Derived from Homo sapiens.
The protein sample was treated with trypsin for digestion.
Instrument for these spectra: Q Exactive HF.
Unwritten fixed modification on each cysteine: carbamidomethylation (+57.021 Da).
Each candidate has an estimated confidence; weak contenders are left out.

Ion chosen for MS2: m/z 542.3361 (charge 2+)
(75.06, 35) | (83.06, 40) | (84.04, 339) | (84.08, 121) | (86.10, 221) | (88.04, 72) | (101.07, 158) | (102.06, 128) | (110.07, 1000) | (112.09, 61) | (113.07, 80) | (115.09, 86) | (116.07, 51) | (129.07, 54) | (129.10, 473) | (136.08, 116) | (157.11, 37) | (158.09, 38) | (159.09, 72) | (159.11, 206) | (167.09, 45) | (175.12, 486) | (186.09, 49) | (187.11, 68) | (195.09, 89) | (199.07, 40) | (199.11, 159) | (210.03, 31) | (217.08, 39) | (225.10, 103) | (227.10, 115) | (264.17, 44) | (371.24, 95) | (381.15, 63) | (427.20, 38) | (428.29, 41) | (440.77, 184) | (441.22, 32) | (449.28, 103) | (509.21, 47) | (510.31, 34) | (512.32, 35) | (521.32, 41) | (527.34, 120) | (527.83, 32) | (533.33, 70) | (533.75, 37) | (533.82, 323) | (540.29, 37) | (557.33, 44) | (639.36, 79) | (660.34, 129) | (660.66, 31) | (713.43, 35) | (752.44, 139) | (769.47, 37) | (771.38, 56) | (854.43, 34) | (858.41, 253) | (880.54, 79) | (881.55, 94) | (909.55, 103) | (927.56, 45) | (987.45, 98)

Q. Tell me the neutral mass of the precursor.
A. 1082.658 Da, where the mass equals 2 times (m/z − 1.00728).

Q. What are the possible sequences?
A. SVKLERPVR
Reliability: firm, 99%
Alternatives: none

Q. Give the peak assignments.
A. 84.04 (immonium E-H2O), 84.08 (immonium K-NH3), 86.10 (immonium L/I), 102.06 (immonium E), 112.09 (immonium R-NH3), 157.11 (y1-H2O), 158.09 (y1-NH3), 159.11 (a2), 175.12 (y1), 187.11 (b2), 264.17 (y4²⁺), 371.24 (y3), 428.29 (b4), 440.77 (y7-NH3²⁺), 449.28 (y7²⁺), 510.31 (y4-NH3), 527.34 (y4), 533.33 (parent-H2O²⁺), 533.82 (parent-NH3²⁺), 557.33 (b5), 639.36 (y5-NH3), 713.43 (b6), 752.44 (y6-NH3), 769.47 (y6), 880.54 (y7-NH3), 881.55 (a8), 909.55 (b8)

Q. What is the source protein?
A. Protein S100-A14 (S100A14, Q9HCY8), residues 94 to 102.